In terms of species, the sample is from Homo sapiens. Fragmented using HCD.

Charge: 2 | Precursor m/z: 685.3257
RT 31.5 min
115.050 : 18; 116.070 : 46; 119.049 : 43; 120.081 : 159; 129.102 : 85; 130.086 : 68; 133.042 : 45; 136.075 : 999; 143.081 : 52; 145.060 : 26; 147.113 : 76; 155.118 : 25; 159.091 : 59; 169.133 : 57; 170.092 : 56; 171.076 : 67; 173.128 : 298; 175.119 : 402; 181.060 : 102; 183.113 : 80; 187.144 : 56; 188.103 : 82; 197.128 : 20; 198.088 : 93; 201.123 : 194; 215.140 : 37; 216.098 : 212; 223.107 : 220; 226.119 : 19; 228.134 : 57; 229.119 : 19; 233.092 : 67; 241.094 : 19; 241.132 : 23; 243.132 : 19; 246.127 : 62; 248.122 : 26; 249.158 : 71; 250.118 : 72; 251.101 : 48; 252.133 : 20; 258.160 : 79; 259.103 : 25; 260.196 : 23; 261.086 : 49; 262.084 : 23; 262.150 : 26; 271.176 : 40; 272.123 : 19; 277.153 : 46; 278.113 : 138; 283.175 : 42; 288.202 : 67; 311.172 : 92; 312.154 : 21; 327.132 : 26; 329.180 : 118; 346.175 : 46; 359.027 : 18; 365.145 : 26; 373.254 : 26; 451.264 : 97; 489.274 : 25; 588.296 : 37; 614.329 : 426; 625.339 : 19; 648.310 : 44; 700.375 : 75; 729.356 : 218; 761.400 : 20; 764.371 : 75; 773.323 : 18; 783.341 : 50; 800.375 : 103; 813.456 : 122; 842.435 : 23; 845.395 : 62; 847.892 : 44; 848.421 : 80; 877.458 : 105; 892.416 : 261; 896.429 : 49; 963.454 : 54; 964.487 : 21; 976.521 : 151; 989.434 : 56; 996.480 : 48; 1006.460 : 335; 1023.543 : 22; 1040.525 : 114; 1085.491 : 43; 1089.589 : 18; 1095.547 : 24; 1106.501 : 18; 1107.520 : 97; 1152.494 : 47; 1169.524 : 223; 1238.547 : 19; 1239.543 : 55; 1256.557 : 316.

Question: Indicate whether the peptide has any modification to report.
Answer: No, nothing to report.

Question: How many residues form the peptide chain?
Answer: The peptide has 10 residues.

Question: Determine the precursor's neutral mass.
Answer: 1368.637 Da. Working: subtract the proton mass 1.00728 from the m/z, then multiply by 2.

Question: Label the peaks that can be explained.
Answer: 136.075 -> immonium Y; 173.128 -> a2; 175.119 -> y1; 183.113 -> b2-18; 201.123 -> b2; 223.107 -> internal-SY-28; 233.092 -> internal-SY-18; 249.158 -> internal-YI-28; 250.118 -> internal-YN-28; 251.101 -> internal-SY; 271.176 -> y2-17; 277.153 -> internal-YI; 278.113 -> internal-YN; 288.202 -> y2; 327.132 -> internal-YY; 346.175 -> b3-18; 365.145 -> internal-SYN; 451.264 -> y3; 614.329 -> y4; 729.356 -> y5; 892.416 -> y6; 989.434 -> y7-17; 1006.460 -> y7; 1152.494 -> y8-17; 1169.524 -> y8; 1238.547 -> y9-18; 1256.557 -> y9

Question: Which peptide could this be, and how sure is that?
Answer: ISYNYDYYIR
Estimated probability: 99%